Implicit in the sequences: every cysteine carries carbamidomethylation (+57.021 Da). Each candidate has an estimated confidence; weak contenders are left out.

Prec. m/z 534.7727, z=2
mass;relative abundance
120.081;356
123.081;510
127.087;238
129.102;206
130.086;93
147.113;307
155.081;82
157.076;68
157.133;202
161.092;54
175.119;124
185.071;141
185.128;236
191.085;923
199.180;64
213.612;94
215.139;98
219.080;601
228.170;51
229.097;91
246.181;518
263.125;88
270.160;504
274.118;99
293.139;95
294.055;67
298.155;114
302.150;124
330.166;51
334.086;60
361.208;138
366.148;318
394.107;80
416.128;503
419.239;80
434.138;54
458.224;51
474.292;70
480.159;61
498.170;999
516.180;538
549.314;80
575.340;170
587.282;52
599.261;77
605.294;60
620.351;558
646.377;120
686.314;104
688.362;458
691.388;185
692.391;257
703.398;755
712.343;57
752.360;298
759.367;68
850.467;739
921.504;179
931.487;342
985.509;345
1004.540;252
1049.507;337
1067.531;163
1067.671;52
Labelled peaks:
y_1: 147.113
y_2: 246.181
y_3: 361.208
y_4: 474.292
y_5: 575.340
y_6: 646.377
y_7: 703.398
y_8: 850.467
y_9: 921.504
b_2: 219.080
b_3: 366.148
y_1-H2O: 129.102
y_1-NH3: 130.086
y_2-H2O: 228.170
b_2-CH4SO: 155.081
b_3-CH4SO: 302.150
b_8-CH4SO: 759.367
a_2: 191.085
internal TLD: 330.166
imm(F): 120.081
Suggested sequence: M[Oxidation]AFGATLDVK (99%)
Modifications: oxidation on M1
Elemental formula: C47H77N11O15S
Share of listed intensity explained: 39%
Cleavages seen: 9 of 9
Protein's organism: Homo sapiens
Neutral mass: 1067.531 Da
Residues whose order the peaks leave open: none

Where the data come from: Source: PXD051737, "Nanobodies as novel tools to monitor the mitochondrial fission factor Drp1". The analysed material came from Homo sapiens. Sample conditions: strain: U2OS; material: cell lysate pull-down (bound fraction); extract: nanotrap immunoprecipitation. The enzyme used for digestion was trypsin. Instrument of acquisition: Q Exactive HF. Processing: isotope clusters collapsed and converted to charge 1; other peaks left as measured.